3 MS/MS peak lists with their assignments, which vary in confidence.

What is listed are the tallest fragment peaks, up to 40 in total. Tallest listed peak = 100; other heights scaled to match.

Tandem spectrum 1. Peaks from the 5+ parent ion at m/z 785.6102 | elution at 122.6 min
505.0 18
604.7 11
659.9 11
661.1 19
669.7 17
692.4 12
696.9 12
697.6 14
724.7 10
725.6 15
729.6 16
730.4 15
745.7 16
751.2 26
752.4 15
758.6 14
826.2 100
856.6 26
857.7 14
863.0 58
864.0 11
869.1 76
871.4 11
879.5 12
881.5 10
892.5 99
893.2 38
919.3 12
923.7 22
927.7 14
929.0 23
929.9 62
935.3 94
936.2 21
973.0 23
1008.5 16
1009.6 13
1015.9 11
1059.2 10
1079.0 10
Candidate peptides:
1) LHEEEIQELQAQIQEQHVQIDVDVSKPDLTAALR selected as M+1 (more likely than not)
Annotation: 505.0 b8 2+, 659.9 y18 3+, 661.1 b11 2+, 745.7 y20 3+, 826.2 y22 3+, 856.6 y8, 857.7 y8 iso1, 879.5 b7, 892.5 y24 3+, 935.3 y25 3+, 1008.5 b8, 1015.9 y27 3+

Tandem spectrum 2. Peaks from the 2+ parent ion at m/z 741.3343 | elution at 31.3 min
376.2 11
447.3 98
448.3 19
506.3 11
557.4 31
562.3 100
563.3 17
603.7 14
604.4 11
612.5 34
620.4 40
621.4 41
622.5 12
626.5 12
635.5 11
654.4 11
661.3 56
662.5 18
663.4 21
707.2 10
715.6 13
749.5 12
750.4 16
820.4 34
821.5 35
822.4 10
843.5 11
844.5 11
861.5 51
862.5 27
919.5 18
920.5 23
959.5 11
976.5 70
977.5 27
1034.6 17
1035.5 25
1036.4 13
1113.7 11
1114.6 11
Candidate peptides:
1) NGRCMVADEMGLGK selected as M+1 (less likely)
2) N[+0.9840]GRCMVADEMGLGK (less likely)
The 1 Da shift has two readings: isotope or deamidation.
Annotation (first sequence): 562.3 b5, 563.3 b5 iso1, 661.3 b6, 662.5 b6 iso1, 749.5 y7, 820.4 y8, 919.5 y9, 976.5 b9, 977.5 b9 iso1

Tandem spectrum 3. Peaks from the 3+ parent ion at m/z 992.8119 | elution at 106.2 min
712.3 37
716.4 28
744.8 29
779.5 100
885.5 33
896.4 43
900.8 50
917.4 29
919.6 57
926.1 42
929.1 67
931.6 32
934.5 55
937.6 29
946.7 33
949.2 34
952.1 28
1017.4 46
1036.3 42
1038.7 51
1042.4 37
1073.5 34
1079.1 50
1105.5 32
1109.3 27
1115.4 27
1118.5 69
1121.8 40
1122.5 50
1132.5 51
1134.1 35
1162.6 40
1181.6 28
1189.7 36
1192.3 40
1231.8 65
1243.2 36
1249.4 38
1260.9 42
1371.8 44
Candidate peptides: not identified

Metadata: Species sampled: Homo sapiens. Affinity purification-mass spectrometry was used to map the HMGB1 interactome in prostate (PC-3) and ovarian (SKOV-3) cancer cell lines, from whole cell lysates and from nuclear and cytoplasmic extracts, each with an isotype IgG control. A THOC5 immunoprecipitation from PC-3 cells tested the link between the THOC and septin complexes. Recorded for this sample: material: cancer cells. The peptides come from proteins digested with trypsin. Spectra were acquired by CID fragmentation; the instrument was LTQ Orbitrap Velos. Fragment masses are of low resolution, good to about 0.5 m/z.